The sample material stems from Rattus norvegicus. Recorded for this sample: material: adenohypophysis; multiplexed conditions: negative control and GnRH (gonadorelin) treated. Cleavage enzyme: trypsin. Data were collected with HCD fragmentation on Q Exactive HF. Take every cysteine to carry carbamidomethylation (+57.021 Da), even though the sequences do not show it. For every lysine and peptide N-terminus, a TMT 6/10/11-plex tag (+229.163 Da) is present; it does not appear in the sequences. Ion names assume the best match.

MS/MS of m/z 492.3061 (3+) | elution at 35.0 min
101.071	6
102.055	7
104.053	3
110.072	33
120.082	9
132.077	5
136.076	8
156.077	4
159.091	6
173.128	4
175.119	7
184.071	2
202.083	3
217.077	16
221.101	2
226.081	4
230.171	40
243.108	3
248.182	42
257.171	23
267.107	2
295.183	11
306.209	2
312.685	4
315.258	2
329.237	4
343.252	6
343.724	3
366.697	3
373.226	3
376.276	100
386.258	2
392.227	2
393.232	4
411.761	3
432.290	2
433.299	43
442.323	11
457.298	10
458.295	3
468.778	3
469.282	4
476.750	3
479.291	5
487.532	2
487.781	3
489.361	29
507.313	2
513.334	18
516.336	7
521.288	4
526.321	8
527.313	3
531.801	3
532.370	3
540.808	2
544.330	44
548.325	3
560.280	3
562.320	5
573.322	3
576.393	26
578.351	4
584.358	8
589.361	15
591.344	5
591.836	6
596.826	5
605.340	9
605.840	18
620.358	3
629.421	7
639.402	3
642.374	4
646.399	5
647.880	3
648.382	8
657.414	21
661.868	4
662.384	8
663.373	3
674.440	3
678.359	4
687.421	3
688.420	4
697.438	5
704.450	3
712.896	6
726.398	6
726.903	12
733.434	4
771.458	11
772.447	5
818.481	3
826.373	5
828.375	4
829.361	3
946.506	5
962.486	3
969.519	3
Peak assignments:
376.276	y1 +K
489.361	y2 +I
576.393	y3 +S
704.450	y4 +Q
343.252	b1 +I
457.298	b2 +N
544.330	b3 +S
657.414	b4 +L
771.458	b5 +N
687.421	y4-NH3
343.724	y4-H2O(2+)
526.321	b3-H2O
639.402	b4-H2O
969.519	b7-NH3
315.258	a1
516.336	a3
629.421	a4
101.071	imm(Q)
230.171	intact tag
Sequence: INSLNQSIK (0.99)
Modifications: only the fixed ones | Chemical formula: C59[13C]8H117N15[15N]2O19 | Intensity explained: 39% | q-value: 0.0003 | Measured neutral mass: 1473.896 Da